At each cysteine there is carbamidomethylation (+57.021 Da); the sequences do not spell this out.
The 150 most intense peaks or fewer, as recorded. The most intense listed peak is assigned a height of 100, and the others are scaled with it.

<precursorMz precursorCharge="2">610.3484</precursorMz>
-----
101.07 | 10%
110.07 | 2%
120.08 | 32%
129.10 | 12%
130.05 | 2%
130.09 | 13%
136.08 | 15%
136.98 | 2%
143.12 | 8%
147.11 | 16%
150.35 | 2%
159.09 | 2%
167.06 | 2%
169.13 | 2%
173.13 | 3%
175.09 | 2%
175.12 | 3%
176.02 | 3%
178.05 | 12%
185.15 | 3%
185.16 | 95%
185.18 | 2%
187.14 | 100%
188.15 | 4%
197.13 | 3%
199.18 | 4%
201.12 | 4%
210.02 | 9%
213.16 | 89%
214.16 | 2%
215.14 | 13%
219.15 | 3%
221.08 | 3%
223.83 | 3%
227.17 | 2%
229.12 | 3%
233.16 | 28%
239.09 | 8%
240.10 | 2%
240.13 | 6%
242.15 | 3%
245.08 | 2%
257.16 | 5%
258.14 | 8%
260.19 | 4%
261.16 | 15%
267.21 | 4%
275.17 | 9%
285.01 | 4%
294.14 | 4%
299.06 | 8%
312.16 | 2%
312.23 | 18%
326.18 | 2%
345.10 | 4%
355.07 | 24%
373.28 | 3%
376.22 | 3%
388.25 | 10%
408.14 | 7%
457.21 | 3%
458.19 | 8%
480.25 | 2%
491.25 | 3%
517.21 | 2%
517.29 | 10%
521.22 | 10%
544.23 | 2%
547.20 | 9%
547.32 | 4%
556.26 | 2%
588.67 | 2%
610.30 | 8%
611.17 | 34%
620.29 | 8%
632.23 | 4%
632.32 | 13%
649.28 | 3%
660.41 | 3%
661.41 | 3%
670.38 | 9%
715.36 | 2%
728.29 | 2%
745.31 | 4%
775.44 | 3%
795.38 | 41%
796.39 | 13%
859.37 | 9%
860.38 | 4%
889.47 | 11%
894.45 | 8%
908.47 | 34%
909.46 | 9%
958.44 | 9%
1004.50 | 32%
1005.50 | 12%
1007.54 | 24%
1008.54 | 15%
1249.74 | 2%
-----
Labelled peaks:
a2: 185.16
b2: 213.16
y6: 795.38
y7: 908.47
y8: 1007.54
b3: 312.23
y1: 147.11
y8 13C: 1008.54
immonium Y: 136.08
y1-NH3: 130.09
y6 13C: 796.39
y5: 632.32
y1-H2O: 129.10
y4: 517.29
internal IYDE: 521.22
immonium Q: 101.07
y3: 388.25
y2: 275.17
y2-NH3: 258.14
internal YDE: 408.14
y2-H2O: 257.16
internal IQ: 242.15
internal VIY: 376.22
internal VIYD: 491.25
internal DE: 245.08
b2 13C: 214.16
Call: VLVIYDEIQK
Conf.: 0.99
Next best: nothing close
Modifications: none
Intensity explained: 46%
Bond coverage: 8 of 9
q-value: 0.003
From protein: Mitochondrial substrate carrier family protein ancA (ancA, O97470)
Protein's organism: Dictyostelium discoideum
Measured neutral mass: 1218.682 Da
Specificity: one end was not made by the enzyme

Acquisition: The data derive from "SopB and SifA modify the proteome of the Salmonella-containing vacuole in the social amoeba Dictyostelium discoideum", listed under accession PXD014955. The study covers Dictyostelium discoideum and Salmonella enterica subsp. enterica serovar Typhimurium str. 14028S. Sample conditions: fraction: gel slice 1. Enzyme: trypsin. The spectra come from Q Exactive, and fragmentation was by HCD.